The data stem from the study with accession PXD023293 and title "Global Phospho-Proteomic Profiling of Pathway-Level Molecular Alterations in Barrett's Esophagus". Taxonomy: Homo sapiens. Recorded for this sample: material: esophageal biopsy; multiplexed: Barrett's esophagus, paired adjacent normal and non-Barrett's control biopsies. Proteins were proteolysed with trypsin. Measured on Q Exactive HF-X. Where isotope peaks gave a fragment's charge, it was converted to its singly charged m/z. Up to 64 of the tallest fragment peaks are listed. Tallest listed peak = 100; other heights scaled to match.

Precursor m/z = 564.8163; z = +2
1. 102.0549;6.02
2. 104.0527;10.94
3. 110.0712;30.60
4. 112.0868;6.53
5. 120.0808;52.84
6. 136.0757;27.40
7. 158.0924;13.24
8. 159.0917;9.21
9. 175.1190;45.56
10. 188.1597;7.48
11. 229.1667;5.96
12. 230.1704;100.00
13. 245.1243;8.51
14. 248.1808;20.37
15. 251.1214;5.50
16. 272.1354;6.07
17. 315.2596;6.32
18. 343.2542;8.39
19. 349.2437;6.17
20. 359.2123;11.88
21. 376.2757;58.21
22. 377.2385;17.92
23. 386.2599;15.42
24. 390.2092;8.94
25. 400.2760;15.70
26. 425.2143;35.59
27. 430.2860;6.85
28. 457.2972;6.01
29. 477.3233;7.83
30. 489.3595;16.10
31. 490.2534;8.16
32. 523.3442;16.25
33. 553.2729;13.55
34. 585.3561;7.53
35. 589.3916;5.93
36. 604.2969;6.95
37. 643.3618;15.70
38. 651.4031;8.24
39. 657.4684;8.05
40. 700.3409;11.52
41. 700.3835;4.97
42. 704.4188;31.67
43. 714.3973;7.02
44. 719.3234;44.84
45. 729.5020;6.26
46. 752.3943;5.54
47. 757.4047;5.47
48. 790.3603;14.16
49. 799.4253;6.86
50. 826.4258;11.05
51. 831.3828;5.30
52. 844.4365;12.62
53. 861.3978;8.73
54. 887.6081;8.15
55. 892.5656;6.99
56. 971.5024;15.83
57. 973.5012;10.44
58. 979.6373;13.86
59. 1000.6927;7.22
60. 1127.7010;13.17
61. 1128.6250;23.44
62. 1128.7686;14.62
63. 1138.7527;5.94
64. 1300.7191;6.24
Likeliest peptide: (tmt)-FIVDYSR
Estimated probability: 65%
Also possible: other [35%]
Precursor neutral mass: 1127.618 Da
Peak assignments:
175.1190 → y1
425.2143 → y3
752.3943 → y6
377.2385 → b1
589.3916 → b3
704.4188 → b4
158.0924 → y1-NH3
245.1243 → y2-NH3
349.2437 → a1
1128.6250 → p
112.0868 → immonium R-NH3
120.0808 → immonium F
136.0757 → immonium Y
230.1704 → cleaved tag